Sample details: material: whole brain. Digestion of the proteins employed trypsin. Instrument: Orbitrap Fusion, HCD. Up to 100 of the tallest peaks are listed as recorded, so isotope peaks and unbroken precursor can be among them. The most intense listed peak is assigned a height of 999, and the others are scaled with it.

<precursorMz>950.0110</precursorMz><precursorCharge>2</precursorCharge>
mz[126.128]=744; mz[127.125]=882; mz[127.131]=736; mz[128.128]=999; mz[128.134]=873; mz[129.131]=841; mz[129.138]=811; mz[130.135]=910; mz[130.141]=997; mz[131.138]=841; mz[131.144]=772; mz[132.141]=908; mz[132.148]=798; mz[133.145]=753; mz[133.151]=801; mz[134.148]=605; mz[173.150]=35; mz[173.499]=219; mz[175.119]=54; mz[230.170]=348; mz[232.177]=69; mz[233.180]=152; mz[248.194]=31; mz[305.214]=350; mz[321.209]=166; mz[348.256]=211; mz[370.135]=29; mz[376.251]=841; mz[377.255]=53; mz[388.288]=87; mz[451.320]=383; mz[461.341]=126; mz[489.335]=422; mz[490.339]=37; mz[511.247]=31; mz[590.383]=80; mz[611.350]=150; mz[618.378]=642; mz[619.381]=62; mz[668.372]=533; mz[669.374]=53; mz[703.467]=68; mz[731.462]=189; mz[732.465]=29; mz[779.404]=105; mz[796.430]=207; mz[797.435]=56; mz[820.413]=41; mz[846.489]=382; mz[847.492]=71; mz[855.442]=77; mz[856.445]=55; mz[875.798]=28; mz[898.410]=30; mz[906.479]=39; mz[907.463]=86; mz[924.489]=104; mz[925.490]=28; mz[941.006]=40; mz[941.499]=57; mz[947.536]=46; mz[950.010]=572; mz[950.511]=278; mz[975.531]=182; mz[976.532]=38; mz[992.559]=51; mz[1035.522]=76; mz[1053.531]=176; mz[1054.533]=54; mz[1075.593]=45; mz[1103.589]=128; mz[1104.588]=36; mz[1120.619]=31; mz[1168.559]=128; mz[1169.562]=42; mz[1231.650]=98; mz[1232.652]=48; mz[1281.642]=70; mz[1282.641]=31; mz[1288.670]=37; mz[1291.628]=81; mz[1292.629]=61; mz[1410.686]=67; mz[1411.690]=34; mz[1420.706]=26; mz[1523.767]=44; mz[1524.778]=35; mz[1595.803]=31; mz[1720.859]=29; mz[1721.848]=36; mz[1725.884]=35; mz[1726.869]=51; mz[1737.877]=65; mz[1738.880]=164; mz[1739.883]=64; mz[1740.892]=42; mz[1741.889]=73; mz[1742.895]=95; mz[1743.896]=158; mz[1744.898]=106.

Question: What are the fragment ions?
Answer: 128.128 reporter ion, 130.141 reporter ion, 130.135 reporter ion, 132.141 reporter ion, 127.125 reporter ion, 128.134 reporter ion, 131.138 reporter ion, 376.251 b1, 129.131 reporter ion, 129.138 reporter ion, 133.151 reporter ion, 132.148 reporter ion, 131.144 reporter ion, 133.145 reporter ion, 126.128 reporter ion, 127.131 reporter ion, 618.378 b3, 134.148 reporter ion, 950.010 prec^2, 668.372 y3, 489.335 b2, 451.320 y1, 846.489 b5, 305.214 intact tag, 950.511 prec^2 iso1, 348.256 a1, 796.430 y4, 731.462 b4, 975.531 b6, 1053.531 y6, 611.350 y2, 1168.559 y7, 1103.589 b7, 461.341 a2, 779.404 y4-NH3, 924.489 y5, 1231.650 b8, 907.463 y5-NH3, 590.383 a3, 1035.522 y6-H2O, 847.492 b5 iso1, 1281.642 y8, 703.467 a4, 1410.686 y9, 619.381 b3 iso1, 941.499 prec-NH3^2, 797.435 y4 iso1, 1054.533 y6 iso1, 377.255 b1 iso1, 669.374 y3 iso1, 1232.652 b8 iso1, 947.536 a6, 1075.593 a7, 1523.767 y10, 1169.562 y7 iso1, 941.006 prec-H2O^2, 976.532 b6 iso1, 1288.670 b9, 490.339 b2 iso1, 1104.588 b7 iso1, 1524.778 y10 iso1, 1411.690 y9 iso1, 1282.641 y8 iso1, 732.465 b4 iso1, 925.490 y5 iso1

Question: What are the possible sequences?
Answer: [+304.2071]-AIEIDEQQGC[+57.0215]K[+304.2071] - 99%

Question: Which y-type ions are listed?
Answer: y1, y2, y3, y4, y5, y6, y7, y8, y9 and y10.

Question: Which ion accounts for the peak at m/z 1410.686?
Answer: The signal at m/z 1410.686 is annotated y9: the last 9 residues (EIDEQQGCK), charge 1+.